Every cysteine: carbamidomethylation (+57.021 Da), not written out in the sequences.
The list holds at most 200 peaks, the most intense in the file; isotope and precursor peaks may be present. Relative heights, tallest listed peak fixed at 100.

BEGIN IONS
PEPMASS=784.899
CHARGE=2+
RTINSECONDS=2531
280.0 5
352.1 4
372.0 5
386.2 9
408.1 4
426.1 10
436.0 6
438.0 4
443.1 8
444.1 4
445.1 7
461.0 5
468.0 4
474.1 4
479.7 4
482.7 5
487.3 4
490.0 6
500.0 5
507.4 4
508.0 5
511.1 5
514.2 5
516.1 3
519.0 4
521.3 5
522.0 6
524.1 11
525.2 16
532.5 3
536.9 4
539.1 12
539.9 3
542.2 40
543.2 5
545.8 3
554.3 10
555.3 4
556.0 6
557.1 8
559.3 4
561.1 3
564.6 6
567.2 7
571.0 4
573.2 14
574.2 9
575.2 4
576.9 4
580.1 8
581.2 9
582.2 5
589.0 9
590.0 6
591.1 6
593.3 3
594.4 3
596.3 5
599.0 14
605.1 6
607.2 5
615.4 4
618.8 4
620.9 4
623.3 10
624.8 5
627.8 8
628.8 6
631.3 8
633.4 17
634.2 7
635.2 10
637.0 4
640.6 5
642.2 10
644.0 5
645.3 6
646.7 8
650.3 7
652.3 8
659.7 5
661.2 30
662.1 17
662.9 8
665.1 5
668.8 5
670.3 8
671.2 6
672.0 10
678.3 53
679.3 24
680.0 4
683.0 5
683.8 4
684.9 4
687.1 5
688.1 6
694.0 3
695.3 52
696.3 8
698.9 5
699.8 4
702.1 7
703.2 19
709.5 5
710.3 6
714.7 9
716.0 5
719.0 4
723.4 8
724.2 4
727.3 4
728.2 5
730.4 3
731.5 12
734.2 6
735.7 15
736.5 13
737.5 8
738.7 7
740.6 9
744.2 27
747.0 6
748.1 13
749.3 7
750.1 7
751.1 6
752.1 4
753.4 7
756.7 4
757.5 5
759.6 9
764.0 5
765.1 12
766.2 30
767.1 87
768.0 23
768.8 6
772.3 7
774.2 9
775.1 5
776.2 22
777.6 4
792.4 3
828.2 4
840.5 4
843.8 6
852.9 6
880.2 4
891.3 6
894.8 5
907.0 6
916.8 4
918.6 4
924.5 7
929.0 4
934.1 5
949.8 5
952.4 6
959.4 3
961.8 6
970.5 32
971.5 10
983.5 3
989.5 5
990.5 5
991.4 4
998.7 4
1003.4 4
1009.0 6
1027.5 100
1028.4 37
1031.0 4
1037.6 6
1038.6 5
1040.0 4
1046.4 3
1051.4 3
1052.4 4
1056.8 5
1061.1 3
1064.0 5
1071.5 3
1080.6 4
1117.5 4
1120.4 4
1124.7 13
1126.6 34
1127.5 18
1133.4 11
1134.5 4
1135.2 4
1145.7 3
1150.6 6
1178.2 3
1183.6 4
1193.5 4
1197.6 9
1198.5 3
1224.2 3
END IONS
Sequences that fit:
- GDQAAVGPVELSSPNK	99%
Modifications: none; Molecular formula: C66H109N19O25; Monoisotopic mass: 1567.7842 Da; Matched intensity: 27%; Bonds covered: 8 of 15; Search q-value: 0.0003
Identified fragments: 426.1 -> b5-NH3, 443.1 -> b5, 445.1 -> y4, 524.1 -> b6-H2O, 525.2 -> b6-NH3, 542.2 -> b6, 543.2 -> b6 isotope, 581.2 -> b7-H2O, 645.3 -> y6, 678.3 -> b8-H2O, 774.2 -> y7, 775.1 -> y7 isotope, 776.2 -> precursor-H2O++, 924.5 -> b10, 970.5 -> y9, 971.5 -> y9 isotope, 1027.5 -> y10, 1028.4 -> y10 isotope, 1037.6 -> b11, 1038.6 -> b11 isotope, 1124.7 -> b12, 1126.6 -> y11, 1127.5 -> y11 isotope, 1197.6 -> y12, 1198.5 -> y12 isotope

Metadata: Proteins were proteolysed with trypsin. MS2 fragmentation method: CID. Fragment m/z values are accurate only to about 0.5.